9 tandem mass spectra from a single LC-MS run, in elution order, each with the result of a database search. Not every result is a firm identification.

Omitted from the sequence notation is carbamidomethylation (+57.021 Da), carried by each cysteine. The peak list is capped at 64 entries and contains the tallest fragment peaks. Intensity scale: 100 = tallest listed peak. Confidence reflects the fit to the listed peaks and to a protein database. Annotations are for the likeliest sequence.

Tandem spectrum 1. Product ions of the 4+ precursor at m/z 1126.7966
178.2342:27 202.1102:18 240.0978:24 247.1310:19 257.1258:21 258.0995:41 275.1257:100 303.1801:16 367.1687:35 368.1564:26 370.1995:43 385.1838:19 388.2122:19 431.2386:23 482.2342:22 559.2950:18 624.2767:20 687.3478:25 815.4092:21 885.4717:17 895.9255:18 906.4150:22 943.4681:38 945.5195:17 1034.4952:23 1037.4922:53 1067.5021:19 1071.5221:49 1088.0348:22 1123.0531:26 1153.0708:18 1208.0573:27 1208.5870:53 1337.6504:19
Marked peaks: y(2) +QR at 303.18; y(3) +Q at 431.24; y(4) +Q at 559.30; y(5) +Q at 687.35; y(6) +Q at 815.41; y(7) +Q at 943.47; y(8) +Q at 1071.52; y(9) +H at 1208.59; y(16)^2 at 1037.49; b(2) +HH at 275.13; b(3) +L at 388.21; b(7) at 885.47; b(14)^2 at 895.93; b(17)^2 +QQQ at 1088.03; b(3)-H2O at 370.20; a(2) at 247.13; internal QQ at 257.13; internal QQQ at 385.18; internal QQQP at 482.23
Suggested sequence: HHLLQQQQQQQHQQQQQQQPQQQQQQHQQQQQQQR
Confidence: good
Next best: none
Formula: C182H287N73O63
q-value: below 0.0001
Measured neutral mass: 4503.157 Da

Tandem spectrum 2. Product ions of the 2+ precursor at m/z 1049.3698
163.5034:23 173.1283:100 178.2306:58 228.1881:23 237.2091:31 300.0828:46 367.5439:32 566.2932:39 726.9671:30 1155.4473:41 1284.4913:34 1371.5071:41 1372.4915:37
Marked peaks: y(4) at 566.29; y(9) at 1155.45; y(10) +E at 1284.49; y(11) +S at 1371.51
Suggested sequence: S[+79.9663]LDSDESEDEDDDYQQK
Confidence: tentative
Next best: SLDS[+79.9663]DESEDEDDDYQQK (tentative)
Measured neutral mass: 2096.725 Da

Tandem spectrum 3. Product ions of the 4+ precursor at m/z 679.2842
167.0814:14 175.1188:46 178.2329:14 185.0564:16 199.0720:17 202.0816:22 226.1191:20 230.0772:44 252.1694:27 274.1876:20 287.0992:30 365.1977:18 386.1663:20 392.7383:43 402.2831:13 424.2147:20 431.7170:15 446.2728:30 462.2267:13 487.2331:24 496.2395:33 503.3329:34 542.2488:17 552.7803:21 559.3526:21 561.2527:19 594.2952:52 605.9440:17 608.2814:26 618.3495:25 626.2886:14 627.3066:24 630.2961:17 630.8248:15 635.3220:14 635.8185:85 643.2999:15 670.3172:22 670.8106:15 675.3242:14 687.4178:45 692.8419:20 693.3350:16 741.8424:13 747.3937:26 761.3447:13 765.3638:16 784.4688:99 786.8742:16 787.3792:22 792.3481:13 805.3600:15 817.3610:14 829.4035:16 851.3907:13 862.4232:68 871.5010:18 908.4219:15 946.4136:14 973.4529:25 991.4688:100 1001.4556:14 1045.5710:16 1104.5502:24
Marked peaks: y(1) +R at 175.12; y(2) +V at 274.19; y(3) +K at 402.28; y(4) +T at 503.33; y(4)^2 at 252.17; y(5) +D at 618.35; y(6) +E at 747.39; y(7) +D at 862.42; y(7)^2 at 431.72; y(8) +E at 991.47; y(8)^2 at 496.24; y(9) +I at 1104.55; y(9)^2 at 552.78; b(2) +ND at 230.08; b(3) +G at 287.10; b(4) +V at 386.17; b(6) +KE at 643.30; b(8) +SS at 817.36; b(9) +E at 946.41; y(6)-H2O^2 at 365.20; y(8)-H2O at 973.45; y(8)-H2O^2 at 487.23; y(10)-H3PO4^2 at 594.30; y(13)-H3PO4^2 at 792.35; a(2) at 202.08
Suggested sequence: NDGVKESSEST[+79.9663]NTT[+79.9663]IEDEDTKVR
Confidence: speculative
Next best: NDGVKESSEST[+79.9663]NT[+79.9663]TIEDEDTKVR (speculative); NDGVKESSES[+79.9663]T[+79.9663]NTTIEDEDTKVR (speculative); NDGVKESSES[+79.9663]TNTT[+79.9663]IEDEDTKVR (speculative)
Measured neutral mass: 2713.108 Da

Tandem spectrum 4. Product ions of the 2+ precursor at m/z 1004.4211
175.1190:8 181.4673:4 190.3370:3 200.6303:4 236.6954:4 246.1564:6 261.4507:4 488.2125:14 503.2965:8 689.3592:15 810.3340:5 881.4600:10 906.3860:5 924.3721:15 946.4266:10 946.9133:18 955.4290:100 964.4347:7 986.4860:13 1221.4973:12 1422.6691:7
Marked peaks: y(1) +R at 175.12; y(2) +A at 246.16; y(4) +KE at 503.30; y(6) +GE at 689.36; b(4) at 488.21; b(8) at 924.37; y(9)-H3PO4 at 986.49; y(13)-H3PO4 at 1422.67; b(11)-H3PO4 at 1221.50; p-H3PO4^2 at 955.43
Suggested sequence: RDTDAYSDLS[+79.9663]DGEKEAR
Confidence: good
Next best: none
Formula: C77H123N24O37P
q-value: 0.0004
Measured neutral mass: 2006.828 Da

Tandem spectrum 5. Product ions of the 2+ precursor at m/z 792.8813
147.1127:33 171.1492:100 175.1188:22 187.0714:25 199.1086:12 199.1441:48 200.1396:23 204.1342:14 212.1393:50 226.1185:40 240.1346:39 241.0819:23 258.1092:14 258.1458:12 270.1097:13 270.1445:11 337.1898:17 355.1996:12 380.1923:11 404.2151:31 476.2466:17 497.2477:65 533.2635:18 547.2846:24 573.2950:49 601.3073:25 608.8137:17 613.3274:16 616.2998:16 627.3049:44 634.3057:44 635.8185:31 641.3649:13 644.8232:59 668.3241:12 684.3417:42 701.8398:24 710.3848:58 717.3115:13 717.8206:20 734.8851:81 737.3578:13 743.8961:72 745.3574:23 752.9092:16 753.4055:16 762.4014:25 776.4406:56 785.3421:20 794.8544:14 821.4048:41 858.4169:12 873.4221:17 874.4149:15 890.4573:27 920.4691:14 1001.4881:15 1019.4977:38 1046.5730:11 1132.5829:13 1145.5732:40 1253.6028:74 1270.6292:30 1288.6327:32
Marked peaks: y(1) +K at 147.11; y(4) +GAE at 404.22; y(5) +E at 533.26; y(6) +T at 634.31; y(7) +K at 762.40; y(8) +Q at 890.46; y(9) +E at 1019.50; y(10) +I at 1132.58; b(2) +VV at 199.14; y(2)-H2O at 258.15; y(6)-H2O at 616.30; y(8)-NH3 at 873.42; y(9)-H2O at 1001.49; y(11)-H3PO4^2 at 601.31; y(12)-H3PO4 at 1288.63; y(12)-H3PO4^2 at 644.82; b(4)-H3PO4 at 355.20; a(2) at 171.15; p-H3PO4^2 at 743.90; internal EGA at 258.11
Suggested sequence: VVSS[+79.9663]IEQKTEGAEK
Confidence: good
Next best: VVS[+79.9663]SIEQKTEGAEK (speculative)
Formula: C63H110N17O28P
Measured neutral mass: 1583.748 Da

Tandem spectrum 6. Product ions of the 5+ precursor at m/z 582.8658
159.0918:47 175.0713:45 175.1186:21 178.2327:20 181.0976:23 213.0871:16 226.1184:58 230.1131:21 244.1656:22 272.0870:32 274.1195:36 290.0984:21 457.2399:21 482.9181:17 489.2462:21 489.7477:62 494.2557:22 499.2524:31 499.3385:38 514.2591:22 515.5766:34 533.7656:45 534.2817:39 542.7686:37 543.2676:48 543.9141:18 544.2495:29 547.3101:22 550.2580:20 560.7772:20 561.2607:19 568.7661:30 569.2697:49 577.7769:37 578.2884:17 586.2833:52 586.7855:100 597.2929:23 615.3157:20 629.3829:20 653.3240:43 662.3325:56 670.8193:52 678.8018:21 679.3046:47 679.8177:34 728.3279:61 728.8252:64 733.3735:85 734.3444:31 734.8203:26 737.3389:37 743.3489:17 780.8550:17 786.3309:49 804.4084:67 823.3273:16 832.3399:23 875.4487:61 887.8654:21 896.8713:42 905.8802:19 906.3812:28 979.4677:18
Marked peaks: y(5) at 547.31; y(6) +D at 662.33; y(7) +A at 733.37; y(8) +A at 804.41; y(9) +A at 875.45; y(12)^2 +EPQ at 615.32; y(19)^2 at 979.47; y(19)^3 at 653.32; b(5) at 457.24; b(6) +G at 514.26; b(17)^2 at 905.88; b(7)-H3PO4 at 597.29; b(16)-H2O^2 at 832.34; b(17)-H2O^2 at 896.87; p^4 at 728.33; b(17)^2+i at 906.38
Suggested sequence: KAEGAGT[+79.9663]EEEGTPKESEPQAAADATEVK
Confidence: fair
Next best: KAEGAGTEEEGT[+79.9663]PKESEPQAAADATEVK (speculative)
Measured neutral mass: 2909.293 Da

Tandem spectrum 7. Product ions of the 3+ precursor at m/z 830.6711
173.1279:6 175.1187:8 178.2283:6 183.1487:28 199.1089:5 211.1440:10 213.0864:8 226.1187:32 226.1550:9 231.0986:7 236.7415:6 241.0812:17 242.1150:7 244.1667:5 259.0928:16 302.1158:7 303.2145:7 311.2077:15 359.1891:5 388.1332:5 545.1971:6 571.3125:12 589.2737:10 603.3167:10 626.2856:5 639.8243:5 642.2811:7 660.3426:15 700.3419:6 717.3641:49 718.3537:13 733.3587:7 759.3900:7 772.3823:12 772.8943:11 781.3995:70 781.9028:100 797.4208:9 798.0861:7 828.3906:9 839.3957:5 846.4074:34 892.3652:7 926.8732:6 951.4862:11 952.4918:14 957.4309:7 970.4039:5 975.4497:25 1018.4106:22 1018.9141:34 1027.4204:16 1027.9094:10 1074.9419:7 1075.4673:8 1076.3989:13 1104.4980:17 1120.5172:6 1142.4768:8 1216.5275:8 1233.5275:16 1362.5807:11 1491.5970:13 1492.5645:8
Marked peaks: y(2) +RK at 303.21; y(6) at 603.32; y(7) +G at 660.34; y(8) +G at 717.36; y(8)^2 at 359.19; y(9) +E at 846.41; y(10) +E at 975.45; y(11) +E at 1104.50; y(12) +E at 1233.53; y(13) +E at 1362.58; y(16)^2 +YEE at 892.37; y(20)^2 at 1076.40; b(3) +AGP at 226.12; y(8)-NH3 at 700.34; y(9)-H2O at 828.39; y(10)-H2O at 957.43; y(17)-H3PO4^2 at 926.87; y(18)-H3PO4^2 at 970.40; y(20)-H3PO4^2 at 1027.42; internal EEE at 388.13
Suggested sequence: AGPLGGSS[+79.9663]YEEEEEEEGGGGGERK
Confidence: good
Next best: AGPLGGS[+79.9663]SYEEEEEEEGGGGGERK (speculative)
Formula: C97H149N28O47P
Measured neutral mass: 2488.991 Da

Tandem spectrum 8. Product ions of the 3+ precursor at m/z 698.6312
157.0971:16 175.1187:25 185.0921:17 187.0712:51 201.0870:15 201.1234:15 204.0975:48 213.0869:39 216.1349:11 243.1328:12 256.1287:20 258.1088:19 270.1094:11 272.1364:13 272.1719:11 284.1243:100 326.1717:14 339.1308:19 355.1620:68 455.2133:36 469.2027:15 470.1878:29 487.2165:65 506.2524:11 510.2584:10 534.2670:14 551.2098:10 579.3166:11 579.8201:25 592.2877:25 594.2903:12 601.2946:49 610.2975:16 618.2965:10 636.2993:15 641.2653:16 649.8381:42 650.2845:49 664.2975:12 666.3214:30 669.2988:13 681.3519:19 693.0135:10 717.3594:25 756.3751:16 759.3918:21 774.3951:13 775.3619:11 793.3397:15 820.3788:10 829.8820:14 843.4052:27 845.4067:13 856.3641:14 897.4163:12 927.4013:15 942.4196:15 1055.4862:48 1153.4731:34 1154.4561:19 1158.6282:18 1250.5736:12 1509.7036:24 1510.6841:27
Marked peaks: y(2) +AN at 204.10; y(5) +PGE at 487.22; b(2) +LS at 201.12; b(5) +KEC at 618.30; b(6) +V at 717.36; b(7) +G at 774.40; b(10) +S[+79.9663]PD at 1153.47; y(2)-NH3 at 187.07; y(5)-H2O at 469.20; y(5)-NH3 at 470.19; b(7)-H2O at 756.38; b(8)-H3PO4 at 843.41; b(10)-H3PO4 at 1055.49; b(14)-H3PO4 at 1509.70; internal GEA at 258.11; internal EPG at 284.12; internal PDL at 326.17; internal PGEA at 355.16; internal PDLE at 455.21
Suggested sequence: LSKECVGS[+79.9663]PDPDLEPGEAN
Confidence: good
Next best: none
Formula: C83H133N22O37PS
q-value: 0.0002
Measured neutral mass: 2092.872 Da

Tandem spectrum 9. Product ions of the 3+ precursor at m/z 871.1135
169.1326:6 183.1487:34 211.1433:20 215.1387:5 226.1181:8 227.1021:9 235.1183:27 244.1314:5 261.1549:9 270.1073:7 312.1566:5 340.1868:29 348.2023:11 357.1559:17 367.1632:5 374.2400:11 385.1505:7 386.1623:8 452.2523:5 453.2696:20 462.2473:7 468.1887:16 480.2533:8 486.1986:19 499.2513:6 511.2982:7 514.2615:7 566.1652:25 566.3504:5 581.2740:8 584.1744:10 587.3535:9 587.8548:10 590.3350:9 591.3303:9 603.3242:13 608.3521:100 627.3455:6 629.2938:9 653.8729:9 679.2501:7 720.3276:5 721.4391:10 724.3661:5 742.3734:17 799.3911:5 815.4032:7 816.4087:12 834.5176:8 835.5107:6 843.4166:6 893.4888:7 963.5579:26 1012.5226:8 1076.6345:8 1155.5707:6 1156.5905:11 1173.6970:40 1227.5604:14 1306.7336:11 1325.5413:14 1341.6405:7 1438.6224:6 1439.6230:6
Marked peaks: y(2) +NK at 261.15; y(3) +I at 374.24; y(4) +H at 511.30; y(5) +P at 608.35; y(6) +I at 721.44; y(7) +L at 834.52; y(8) +E at 963.56; y(9) +I at 1076.63; y(10) +P at 1173.70; y(10)^2 at 587.35; b(5) at 584.17; b(12) at 1325.54; b(13) +I at 1438.62; y(2)-NH3 at 244.13; y(5)-NH3 at 591.33; b(4)-H3PO4 at 385.15; b(5)-H3PO4 at 486.20; b(5)-H2O at 566.17; b(6)-H2O at 679.25; b(12)-H3PO4 at 1227.56; internal IP-CO at 183.15; internal IP at 211.14; internal TI at 215.14; internal PH at 235.12; internal PIE at 340.19; internal IPH at 348.20; internal IPIE at 453.27; internal PHIN at 462.25; internal PSSNI at 499.25; internal PIELI at 566.35; y(10)^2+i at 587.85; b(13)+i at 1439.62
Suggested sequence: [-17.0265]-QGS[+79.9663]FTIDKPSSNIPIELIPHINK
Confidence: good
Next best: [-17.0265]-QGSFT[+79.9663]IDKPSSNIPIELIPHINK (speculative)
Formula: C115H184N29O38P
Measured neutral mass: 2610.319 Da

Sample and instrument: Taxonomy: Mus musculus. Experimental condition: strain: C57; material: sensorimotor cortex homogenate; treatment: monomeric alpha-synuclein (control); time: 3 months post-injection; extract: phosphopeptide enrichment (PolyMAC). Digested with trypsin. The spectra come from Orbitrap Fusion Lumos, and fragmentation was by HCD.